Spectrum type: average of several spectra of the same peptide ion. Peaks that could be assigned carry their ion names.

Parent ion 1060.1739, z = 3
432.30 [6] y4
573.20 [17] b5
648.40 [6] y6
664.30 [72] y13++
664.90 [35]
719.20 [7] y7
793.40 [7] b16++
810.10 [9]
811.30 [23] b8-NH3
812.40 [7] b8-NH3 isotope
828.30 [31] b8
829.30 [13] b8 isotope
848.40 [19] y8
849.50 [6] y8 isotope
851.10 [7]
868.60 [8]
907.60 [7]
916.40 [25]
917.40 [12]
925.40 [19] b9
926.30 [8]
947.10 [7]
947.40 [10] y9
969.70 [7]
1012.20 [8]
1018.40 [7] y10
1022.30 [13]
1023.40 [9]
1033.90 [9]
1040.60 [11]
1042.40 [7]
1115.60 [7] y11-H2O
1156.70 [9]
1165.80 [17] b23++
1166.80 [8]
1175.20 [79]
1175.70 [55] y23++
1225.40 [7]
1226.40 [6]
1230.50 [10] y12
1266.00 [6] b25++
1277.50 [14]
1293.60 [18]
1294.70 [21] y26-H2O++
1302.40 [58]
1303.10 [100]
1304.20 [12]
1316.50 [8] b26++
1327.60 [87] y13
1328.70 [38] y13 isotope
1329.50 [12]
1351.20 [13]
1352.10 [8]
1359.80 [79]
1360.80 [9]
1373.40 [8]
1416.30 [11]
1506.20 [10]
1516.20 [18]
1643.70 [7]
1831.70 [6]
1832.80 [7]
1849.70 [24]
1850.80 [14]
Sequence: VFVINPGTPNAECGVSYCPPDAVEATDTALK - probable, 90%
Formula: C139H216N34O47S2
Intensity explained: 41%
Bond coverage: 13 of 30
From protein: Fe/S biogenesis protein NfuA (nfuA, P63020)
Residues: 27-57
Order not shown by the fragments: V1-N5, P6-T8, N10-S16, Y17-C18, P20-D21, T28-K31

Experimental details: Sample source (organism): Escherichia coli. Precursor fragmentation: CID. MS2 resolution: low (0.5 m/z tolerance).